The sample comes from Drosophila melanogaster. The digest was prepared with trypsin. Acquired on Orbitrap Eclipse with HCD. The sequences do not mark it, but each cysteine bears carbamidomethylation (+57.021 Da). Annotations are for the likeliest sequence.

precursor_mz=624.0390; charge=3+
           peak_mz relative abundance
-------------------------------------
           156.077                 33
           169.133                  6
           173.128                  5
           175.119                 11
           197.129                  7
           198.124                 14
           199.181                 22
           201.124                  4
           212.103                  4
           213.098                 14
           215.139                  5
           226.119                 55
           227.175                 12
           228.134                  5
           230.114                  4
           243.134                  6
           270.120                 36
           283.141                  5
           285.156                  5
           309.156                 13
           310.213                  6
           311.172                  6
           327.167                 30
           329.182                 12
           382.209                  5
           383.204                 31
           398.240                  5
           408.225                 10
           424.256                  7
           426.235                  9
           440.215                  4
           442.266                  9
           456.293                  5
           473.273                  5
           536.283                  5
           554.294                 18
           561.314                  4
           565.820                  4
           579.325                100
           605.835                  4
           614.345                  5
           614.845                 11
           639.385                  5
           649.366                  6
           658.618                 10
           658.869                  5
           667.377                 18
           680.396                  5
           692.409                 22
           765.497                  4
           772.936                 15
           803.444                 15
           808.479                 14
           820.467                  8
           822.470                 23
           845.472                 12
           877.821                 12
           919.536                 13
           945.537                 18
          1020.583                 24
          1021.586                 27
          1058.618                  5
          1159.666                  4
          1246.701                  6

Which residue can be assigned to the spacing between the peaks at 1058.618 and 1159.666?
The gap equals 101.048 and corresponds to threonine (T), which has a residue mass of 101.048.

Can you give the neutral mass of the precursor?
The m/z less the proton mass (1.00728), all multiplied by 3, is 1869.095 Da.

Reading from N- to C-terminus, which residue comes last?
R, arginine.

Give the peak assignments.
175.119 -> y1 +R, 808.479 -> y7, 945.537 -> y8 +H, 473.273 -> y8^2, 1058.618 -> y9 +I, 1159.666 -> y10 +T, 1246.701 -> y11 +S, 680.396 -> y12^2 +L, 772.936 -> y14^2 +GQ, 822.470 -> y15^2 +V, 227.175 -> b2 +II, 614.845 -> y11-H2O^2, 199.181 -> a2

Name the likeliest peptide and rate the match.
IIVGQLSTIHGNIVLHR
Probability correct: 99%

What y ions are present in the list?
y1, y7, y8, y9, y10, y11, y12, y14 and y15.

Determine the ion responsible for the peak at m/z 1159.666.
The peak at m/z 1159.666 belongs to y10, i.e. the last 10 residues (TIHGNIVLHR), charge 1+.

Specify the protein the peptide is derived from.
ATP-binding cassette sub-family F member 3 (Dmel\CG9330, Q9VW13), residues 538 to 554; the same sequence is also encoded elsewhere (other genes: 1).

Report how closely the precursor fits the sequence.
The deviation from the calculated m/z of 624.0389 is +0.2 ppm.